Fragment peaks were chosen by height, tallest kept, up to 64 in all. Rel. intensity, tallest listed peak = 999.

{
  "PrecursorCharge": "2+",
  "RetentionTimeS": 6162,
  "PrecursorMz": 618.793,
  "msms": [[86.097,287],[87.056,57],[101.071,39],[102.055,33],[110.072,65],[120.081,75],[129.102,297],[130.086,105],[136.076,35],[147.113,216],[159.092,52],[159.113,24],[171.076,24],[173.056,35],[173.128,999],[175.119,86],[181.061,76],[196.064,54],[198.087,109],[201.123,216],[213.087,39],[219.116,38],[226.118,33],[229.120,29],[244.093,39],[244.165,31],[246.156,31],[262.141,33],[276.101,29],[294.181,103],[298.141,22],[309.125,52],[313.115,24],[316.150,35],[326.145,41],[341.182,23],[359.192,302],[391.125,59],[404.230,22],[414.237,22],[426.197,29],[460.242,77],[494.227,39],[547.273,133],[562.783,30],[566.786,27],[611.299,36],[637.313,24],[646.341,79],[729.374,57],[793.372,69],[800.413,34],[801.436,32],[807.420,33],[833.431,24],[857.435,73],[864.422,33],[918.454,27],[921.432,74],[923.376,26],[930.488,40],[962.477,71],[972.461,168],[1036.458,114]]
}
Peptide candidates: {"SLDGAM(+15.99)VSTPDK": "99%"}
Calculated mass: 1235.5704 Da
Cleavages seen: 10 of 11
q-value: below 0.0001
Protein's organism: Danio rerio
Order not shown by the fragments: S1-L2
Annotation: 173.128 -> a2; 359.192 -> y3; 129.102 -> y1-H2O; 86.097 -> L/I immonium; 147.113 -> y1; 201.123 -> b2; 972.461 -> y10-CH4SO; 547.273 -> y5; 1036.458 -> y10; 130.086 -> y1-NH3; 646.341 -> y6; 460.242 -> y4; 921.432 -> y9; 857.435 -> y9-CH4SO; 793.372 -> y7; 391.125 -> DGAM(+15.99) internal; 729.374 -> y7-CH4SO; 213.087 -> PD internal; 244.093 -> DGA internal; 316.150 -> b3; 173.056 -> DG internal; 800.413 -> y8-CH4SO; 262.141 -> y2; 864.422 -> y8; 276.101 -> GAM(+15.99) internal; 426.197 -> b5-H2O; 229.120 -> LD internal; 341.182 -> y3-H2O; 298.141 -> b3-H2O

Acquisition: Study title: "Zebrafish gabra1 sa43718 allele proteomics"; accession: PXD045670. In terms of species, the sample is from Danio rerio. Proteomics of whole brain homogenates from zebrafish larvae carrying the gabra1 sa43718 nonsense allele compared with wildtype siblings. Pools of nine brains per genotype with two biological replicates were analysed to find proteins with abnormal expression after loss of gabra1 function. Sample conditions: material: whole brain homogenate. The protein sample was treated with trypsin for digestion. The mass spectrometer used for acquisition was Q Exactive.